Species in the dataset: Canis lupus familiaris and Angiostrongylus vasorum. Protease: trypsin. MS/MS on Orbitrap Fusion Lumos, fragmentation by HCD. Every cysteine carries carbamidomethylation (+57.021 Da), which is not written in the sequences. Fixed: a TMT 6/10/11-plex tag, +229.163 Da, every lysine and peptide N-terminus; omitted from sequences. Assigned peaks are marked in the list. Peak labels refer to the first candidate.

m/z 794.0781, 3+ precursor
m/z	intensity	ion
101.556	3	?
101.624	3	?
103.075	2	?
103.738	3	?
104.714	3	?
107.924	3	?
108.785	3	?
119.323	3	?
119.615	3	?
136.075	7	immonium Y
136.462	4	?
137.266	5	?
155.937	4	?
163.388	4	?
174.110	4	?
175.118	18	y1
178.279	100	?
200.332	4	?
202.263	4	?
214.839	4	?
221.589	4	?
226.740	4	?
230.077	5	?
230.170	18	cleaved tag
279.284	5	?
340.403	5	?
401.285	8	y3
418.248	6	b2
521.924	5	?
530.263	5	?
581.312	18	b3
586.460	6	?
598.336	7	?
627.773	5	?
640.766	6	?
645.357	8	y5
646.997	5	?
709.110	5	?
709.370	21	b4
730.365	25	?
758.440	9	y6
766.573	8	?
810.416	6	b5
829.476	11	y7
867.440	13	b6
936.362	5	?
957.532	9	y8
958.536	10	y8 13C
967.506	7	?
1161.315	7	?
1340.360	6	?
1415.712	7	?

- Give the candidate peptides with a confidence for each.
  1) STYQTGVDNDLQALEDLLR (0.99)